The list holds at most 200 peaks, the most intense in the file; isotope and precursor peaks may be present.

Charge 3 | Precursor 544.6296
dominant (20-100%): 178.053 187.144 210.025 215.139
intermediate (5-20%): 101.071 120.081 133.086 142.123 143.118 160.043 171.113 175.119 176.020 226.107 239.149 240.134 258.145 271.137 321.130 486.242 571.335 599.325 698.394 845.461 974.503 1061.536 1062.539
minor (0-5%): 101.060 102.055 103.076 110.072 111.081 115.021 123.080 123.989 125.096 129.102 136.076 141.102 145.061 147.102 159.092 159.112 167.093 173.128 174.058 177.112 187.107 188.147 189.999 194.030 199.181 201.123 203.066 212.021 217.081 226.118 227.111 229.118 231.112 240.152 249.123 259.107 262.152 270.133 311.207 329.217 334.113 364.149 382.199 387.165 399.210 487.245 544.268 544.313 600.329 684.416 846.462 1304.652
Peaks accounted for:
- 175.119: y1 +R
- 262.152: y2 +S
- 399.210: y3 +H
- 486.242: y4 +S
- 599.325: y5 +I
- 698.394: y6 +V
- 845.461: y7 +F
- 974.503: y8 +E
- 1061.536: y9 +S
- 1304.652: y12 +GSV
- 215.139: b2 +TI
- 187.144: a2
- 143.118: internal-LG-CO
- 145.061: internal-GS
- 159.112: internal-SV-CO
- 171.113: internal-LG
- 173.128: internal-IS-CO
- 187.107: internal-SV
- 201.123: internal-IS
- 217.081: internal-SE
- 240.134: internal-LGS-H2O
- 258.145: internal-LGS
- 364.149: internal-SEF
- 102.055: immonium E
- 110.072: immonium H
- 120.081: immonium F
- 188.147: a2+i
- 487.245: y4+i
- 600.329: y5+i
- 846.462: y7+i
- 1062.539: y9+i
Likeliest peptide: TILGSVSEFVISHSR (confidence 99%)
Mods: none
Calculated mass: 1630.8679 Da
Precursor error: -0.6 ppm
Bonds covered: 11 of 14
Measured neutral mass: 1630.867 Da

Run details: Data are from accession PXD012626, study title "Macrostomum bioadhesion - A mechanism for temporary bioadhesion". The sample material stems from Macrostomum lignano. Conditions of this sample: strain: DV1; material: adhesive footprints. enzyme=trypsin. MS2 spectra: HCD, acquired on Q Exactive.